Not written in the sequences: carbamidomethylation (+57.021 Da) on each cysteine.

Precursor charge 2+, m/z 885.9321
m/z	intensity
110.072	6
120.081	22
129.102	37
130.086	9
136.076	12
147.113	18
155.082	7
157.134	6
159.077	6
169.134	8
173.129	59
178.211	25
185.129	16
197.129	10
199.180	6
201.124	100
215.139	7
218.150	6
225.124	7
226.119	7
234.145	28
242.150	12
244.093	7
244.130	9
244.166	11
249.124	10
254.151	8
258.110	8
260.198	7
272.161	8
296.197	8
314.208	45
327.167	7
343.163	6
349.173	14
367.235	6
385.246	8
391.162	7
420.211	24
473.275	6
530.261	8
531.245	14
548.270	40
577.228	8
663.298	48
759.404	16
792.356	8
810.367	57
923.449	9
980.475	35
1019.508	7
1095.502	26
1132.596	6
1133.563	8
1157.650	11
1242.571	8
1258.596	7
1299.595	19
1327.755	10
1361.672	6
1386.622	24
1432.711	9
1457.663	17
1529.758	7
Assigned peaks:
| m/z | ion |
|---|---|
| 147.113 | y1 |
| 234.145 | y2 |
| 349.173 | y3 |
| 420.211 | y4 |
| 548.270 | y5 |
| 663.298 | y6 |
| 810.367 | y7 |
| 923.449 | y8 |
| 980.475 | y9 |
| 1095.502 | y10 |
| 1242.571 | y11 |
| 1299.595 | y12 |
| 1386.622 | y13 |
| 1457.663 | y14 |
| 201.124 | b2 |
| 314.208 | b3 |
| 385.246 | b4 |
| 129.102 | y1-H2O |
| 130.086 | y1-NH3 |
| 530.261 | y5-H2O |
| 531.245 | y5-NH3 |
| 792.356 | y7-H2O |
| 296.197 | b3-H2O |
| 367.235 | b4-H2O |
| 173.129 | a2 |
| 157.134 | int. LA-CO |
| 159.077 | int. AS |
| 185.129 | int. LA |
| 244.093 | int. N[+0.9840]Q |
| 254.151 | int. LAS-H2O |
| 272.161 | int. LAS |
| 391.162 | int. FN[+0.9840]Q |
| 120.081 | F immonium |
Call: SILASGFDGIFN[+0.9840]QADSK
Est. probability: 99%
Intensity explained: 73%

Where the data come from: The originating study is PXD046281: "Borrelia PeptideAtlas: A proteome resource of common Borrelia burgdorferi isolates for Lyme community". The origin of the sample is Borreliella burgdorferi. The sample: run type: fraction series; strain: B31-5A4; extract: total proteome, high pH reversed-phase fractionation; fraction: fraction 1.